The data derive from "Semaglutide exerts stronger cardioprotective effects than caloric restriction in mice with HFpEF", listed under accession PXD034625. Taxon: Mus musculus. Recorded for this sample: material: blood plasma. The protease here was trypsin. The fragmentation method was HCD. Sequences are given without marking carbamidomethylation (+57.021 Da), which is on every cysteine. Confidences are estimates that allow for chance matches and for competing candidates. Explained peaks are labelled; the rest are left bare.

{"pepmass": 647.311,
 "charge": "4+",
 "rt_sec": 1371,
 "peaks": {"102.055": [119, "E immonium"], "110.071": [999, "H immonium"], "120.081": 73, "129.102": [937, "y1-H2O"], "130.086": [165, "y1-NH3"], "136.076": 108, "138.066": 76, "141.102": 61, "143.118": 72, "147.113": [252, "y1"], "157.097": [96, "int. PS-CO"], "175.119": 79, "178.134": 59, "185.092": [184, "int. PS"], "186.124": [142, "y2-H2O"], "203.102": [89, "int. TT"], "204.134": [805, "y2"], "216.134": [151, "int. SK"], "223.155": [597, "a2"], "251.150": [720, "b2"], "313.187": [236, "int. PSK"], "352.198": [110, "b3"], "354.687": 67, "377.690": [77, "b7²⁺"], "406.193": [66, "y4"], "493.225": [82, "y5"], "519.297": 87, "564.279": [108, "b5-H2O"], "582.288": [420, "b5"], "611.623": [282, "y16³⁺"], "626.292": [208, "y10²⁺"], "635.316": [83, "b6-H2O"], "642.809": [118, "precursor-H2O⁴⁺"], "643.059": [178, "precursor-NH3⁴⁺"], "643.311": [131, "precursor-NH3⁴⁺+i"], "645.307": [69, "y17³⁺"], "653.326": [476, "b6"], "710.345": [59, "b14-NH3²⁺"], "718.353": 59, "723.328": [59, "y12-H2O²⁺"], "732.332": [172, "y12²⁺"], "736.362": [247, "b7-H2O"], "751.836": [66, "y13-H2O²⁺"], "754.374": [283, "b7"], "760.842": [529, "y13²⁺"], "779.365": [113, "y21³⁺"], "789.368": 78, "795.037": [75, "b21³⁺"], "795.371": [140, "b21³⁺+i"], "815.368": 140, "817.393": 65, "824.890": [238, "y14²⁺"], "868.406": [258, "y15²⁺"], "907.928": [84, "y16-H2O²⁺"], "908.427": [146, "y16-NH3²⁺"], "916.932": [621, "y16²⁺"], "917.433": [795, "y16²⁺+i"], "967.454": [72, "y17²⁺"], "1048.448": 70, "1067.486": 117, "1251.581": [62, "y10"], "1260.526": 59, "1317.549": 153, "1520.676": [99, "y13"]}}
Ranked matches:
  HLTTEATPSKGPDTWREWSSDGK (very high)
Formula: C112H168N32O39; Share of listed intensity explained: 89%; Backbone bonds with an ion: 14 of 22; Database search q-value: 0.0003; Observed mass: 2585.215 Da